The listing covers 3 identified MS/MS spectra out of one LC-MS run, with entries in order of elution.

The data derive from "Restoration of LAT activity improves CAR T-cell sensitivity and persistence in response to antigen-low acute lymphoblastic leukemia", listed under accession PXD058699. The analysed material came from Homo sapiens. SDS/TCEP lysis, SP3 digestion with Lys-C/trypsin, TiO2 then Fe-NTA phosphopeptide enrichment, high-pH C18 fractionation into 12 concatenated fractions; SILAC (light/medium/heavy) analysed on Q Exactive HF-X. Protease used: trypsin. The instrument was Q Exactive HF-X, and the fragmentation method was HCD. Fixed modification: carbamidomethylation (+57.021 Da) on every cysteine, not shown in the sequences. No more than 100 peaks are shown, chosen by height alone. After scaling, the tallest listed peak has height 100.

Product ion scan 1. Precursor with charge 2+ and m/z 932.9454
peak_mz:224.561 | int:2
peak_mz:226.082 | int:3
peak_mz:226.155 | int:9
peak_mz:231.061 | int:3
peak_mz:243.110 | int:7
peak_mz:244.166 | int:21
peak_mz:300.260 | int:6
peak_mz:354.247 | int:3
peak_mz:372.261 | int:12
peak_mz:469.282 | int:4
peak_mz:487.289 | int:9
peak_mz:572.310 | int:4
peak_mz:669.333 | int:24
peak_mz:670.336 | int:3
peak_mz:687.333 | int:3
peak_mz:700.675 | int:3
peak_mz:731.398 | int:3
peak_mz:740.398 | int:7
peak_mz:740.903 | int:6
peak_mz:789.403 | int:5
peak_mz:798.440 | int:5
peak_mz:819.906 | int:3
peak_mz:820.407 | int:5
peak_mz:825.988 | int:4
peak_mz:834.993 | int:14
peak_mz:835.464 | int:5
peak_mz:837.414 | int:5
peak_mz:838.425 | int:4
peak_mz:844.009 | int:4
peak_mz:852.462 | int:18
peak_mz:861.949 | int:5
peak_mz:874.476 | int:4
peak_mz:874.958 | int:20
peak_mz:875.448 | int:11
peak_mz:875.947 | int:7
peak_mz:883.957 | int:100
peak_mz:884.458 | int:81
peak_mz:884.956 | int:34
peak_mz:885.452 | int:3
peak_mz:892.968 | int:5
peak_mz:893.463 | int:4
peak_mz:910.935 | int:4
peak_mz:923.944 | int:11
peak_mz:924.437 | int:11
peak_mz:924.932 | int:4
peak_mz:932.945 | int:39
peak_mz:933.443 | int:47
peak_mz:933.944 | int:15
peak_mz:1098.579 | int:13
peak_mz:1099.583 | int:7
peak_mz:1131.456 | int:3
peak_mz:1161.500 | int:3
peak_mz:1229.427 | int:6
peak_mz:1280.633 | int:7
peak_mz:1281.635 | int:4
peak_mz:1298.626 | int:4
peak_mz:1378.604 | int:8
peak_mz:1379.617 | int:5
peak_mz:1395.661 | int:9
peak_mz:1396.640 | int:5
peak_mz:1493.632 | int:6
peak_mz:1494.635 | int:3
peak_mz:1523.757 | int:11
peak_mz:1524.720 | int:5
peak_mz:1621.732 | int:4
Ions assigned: 244.166 y2 +PK, 372.261 y3 +K, 487.289 y4 +D, 1098.579 y11, 1378.604 b14, 1493.632 b15 +D, 1621.732 b16 +K, 226.155 y2-H2O, 469.282 y4-H2O, 798.440 y7-H2O, 740.398 y15-H3PO4^2+, 669.333 b7-H3PO4, 1280.633 b14-H3PO4, 1395.661 b15-H3PO4, 1523.757 b16-H3PO4, 883.957 prec-H3PO4^2+, 923.944 prec-H2O^2+, 932.945 prec^2+, 231.061 internal DD, 670.336 b7-H3PO4 M+1, 740.903 y15-H3PO4^2+ M+1, 884.458 prec-H3PO4^2+ M+1, 884.956 prec-H3PO4^2+ M+2, 885.452 prec-H3PO4^2+ M+3, 933.443 prec^2+ M+1, 933.944 prec^2+ M+2, 1099.583 y11 M+1, 1281.635 b14-H3PO4 M+1, 1379.617 b14 M+1, 1494.635 b15 M+1
Proposed sequence: TADGRVS(+79.97)PAGGTLDDKPK, probability 90%
Bonds covered: 4 of 17
Measured neutral mass: 1863.876 Da

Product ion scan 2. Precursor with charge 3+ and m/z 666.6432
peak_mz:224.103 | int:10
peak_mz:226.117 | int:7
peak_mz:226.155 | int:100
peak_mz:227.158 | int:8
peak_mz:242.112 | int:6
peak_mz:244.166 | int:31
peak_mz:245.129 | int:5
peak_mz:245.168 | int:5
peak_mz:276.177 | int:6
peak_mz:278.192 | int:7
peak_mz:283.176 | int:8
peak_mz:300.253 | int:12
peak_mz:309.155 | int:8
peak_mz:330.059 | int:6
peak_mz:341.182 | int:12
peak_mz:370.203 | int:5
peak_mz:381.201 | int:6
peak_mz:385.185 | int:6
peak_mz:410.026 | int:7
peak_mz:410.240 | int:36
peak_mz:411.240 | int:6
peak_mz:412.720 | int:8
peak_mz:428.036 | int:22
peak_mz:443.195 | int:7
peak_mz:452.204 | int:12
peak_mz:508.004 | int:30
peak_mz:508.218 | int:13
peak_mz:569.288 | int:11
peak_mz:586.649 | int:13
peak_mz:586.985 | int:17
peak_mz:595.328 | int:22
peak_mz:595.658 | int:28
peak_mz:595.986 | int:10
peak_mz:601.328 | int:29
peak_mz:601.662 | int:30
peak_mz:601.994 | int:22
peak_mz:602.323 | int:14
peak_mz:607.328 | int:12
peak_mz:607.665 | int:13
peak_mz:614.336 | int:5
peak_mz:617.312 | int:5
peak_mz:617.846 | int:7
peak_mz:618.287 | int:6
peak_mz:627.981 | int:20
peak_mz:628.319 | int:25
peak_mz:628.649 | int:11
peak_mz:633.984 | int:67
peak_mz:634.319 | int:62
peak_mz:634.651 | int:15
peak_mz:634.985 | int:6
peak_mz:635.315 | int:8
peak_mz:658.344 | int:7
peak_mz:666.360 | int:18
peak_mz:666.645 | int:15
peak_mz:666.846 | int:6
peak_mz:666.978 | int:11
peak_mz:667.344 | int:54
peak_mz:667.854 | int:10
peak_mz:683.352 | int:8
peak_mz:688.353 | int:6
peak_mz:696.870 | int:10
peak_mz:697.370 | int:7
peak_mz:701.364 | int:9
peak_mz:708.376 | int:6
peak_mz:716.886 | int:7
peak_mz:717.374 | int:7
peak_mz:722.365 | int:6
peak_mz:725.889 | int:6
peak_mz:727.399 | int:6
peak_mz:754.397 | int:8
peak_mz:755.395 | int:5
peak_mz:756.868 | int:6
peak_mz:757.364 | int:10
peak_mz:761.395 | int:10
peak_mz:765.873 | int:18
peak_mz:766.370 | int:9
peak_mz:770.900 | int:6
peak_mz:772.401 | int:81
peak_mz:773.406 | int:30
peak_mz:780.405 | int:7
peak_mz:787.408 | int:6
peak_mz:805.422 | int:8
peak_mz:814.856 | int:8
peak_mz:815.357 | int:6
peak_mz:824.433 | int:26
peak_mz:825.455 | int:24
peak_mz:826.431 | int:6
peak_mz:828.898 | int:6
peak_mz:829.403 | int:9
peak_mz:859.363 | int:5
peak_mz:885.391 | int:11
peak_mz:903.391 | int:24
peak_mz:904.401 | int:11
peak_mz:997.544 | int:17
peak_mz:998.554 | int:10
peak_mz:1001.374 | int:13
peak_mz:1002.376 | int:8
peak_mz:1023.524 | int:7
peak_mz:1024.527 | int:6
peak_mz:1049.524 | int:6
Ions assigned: 244.166 y2 +PK, 508.218 y4 +PS(+79.97), 1001.374 y8, 814.856 y14^2+, 242.112 b3 +SGP, 370.203 b4 +K, 614.336 b6 +PF, 701.364 b7 +S, 772.401 b8 +A, 997.544 b10 +PK, 226.155 y2-H2O, 410.240 y4-H3PO4, 903.391 y8-H3PO4, 452.204 y8-H3PO4^2+, 765.873 y14-H3PO4^2+, 224.103 b3-H2O, 683.352 b7-H2O, 754.397 b8-H2O, 696.870 b14-H3PO4^2+, 828.898 b16-H3PO4^2+, 633.984 prec-H3PO4^3+, 666.645 prec^3+, 283.176 internal GPK, 227.158 y2-H2O M+1, 245.168 y2 M+1, 411.240 y4-H3PO4 M+1, 634.319 prec-H3PO4^3+ M+1, 634.651 prec-H3PO4^3+ M+2, 634.985 prec-H3PO4^3+ M+3, 666.978 prec^3+ M+1, 697.370 b14-H3PO4^2+ M+1, 755.395 b8-H2O M+1, 766.370 y14-H3PO4^2+ M+1, 773.406 b8 M+1, 815.357 y14^2+ M+1, 829.403 b16-H3PO4^2+ M+1, 904.401 y8-H3PO4 M+1, 998.554 b10 M+1, 1002.376 y8 M+1
Proposed sequence: SGPKPFSAPKPQTS(+79.97)PS(+79.97)PK, probability 85% or SGPKPFSAPKPQT(+79.97)SPS(+79.97)PK, probability 5%
Bonds covered: 8 of 17
Measured neutral mass: 1996.908 Da

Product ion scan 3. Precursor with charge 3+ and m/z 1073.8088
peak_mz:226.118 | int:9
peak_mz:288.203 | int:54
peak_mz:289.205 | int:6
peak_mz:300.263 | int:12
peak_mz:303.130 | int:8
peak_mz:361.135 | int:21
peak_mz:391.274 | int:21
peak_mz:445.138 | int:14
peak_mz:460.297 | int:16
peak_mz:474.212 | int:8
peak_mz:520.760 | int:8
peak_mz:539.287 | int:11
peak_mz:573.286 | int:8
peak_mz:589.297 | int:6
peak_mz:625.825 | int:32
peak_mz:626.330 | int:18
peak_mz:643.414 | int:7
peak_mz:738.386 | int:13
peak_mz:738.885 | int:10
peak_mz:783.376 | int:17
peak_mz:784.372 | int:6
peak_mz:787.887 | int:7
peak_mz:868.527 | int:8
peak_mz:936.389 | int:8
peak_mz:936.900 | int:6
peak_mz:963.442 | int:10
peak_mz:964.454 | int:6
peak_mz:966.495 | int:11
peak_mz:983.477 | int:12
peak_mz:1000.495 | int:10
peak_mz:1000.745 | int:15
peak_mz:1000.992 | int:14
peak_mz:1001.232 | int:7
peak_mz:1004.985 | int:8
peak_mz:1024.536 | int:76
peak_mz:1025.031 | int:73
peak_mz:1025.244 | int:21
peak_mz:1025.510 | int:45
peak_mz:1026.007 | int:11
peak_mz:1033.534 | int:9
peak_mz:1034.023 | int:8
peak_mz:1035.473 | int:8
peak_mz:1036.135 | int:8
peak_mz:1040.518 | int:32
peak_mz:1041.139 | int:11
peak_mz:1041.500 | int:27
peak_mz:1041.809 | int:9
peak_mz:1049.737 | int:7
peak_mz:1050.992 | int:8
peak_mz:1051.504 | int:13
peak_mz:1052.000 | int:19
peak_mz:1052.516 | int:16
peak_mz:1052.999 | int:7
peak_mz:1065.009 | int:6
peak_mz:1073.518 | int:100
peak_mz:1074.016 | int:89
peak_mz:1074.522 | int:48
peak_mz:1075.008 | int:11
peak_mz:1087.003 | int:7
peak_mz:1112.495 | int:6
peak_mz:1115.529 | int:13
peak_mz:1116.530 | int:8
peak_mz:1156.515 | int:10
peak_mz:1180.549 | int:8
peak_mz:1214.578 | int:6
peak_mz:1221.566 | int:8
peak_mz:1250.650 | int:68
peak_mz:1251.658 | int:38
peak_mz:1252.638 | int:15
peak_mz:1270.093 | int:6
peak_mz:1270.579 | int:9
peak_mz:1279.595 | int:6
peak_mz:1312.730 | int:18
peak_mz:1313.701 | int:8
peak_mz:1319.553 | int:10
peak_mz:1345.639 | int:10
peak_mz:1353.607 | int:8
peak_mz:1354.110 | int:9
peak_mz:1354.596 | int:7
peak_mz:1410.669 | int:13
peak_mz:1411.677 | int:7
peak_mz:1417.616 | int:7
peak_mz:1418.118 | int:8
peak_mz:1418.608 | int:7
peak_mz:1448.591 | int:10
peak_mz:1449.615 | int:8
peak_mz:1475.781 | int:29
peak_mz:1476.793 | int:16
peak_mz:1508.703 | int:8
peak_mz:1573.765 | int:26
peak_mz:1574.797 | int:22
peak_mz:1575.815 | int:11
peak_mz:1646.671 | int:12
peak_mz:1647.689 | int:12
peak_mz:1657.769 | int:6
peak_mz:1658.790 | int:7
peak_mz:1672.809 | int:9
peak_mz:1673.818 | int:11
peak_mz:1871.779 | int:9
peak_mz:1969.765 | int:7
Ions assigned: 288.203 y2 +LR, 589.297 y5 +DAD, 783.376 y7 +GH, 983.477 y9 +SL, 1040.518 y10 +G, 520.760 y10^2+, 1250.650 y12 +PI, 625.825 y12^2+, 1475.781 y14 +PQ, 738.386 y14^2+, 303.130 b3 +TSN, 1156.515 b10, 1319.553 b11 +Y, 1448.591 b12 +E, 1969.765 b16, 1673.818 y16-H3PO4, 1353.607 y24-H3PO4^2+, 1646.671 b14-H3PO4, 1871.779 b16-H3PO4, 936.389 b16-H3PO4^2+, 1417.616 b26-H3PO4^2+, 1041.139 prec-H3PO4^3+, 289.205 y2 M+1, 626.330 y12^2+ M+1, 738.885 y14^2+ M+1, 1251.658 y12 M+1, 1354.110 y24-H3PO4^2+ M+1, 1418.118 b26-H3PO4^2+ M+1, 1418.608 b26-H3PO4^2+ M+2, 1476.793 y14 M+1
Proposed sequence: TSNLSENCHLYEES(+79.97)PQPIGSLGHDADLR, probability 90%
Bonds covered: 11 of 27
Measured neutral mass: 3218.405 Da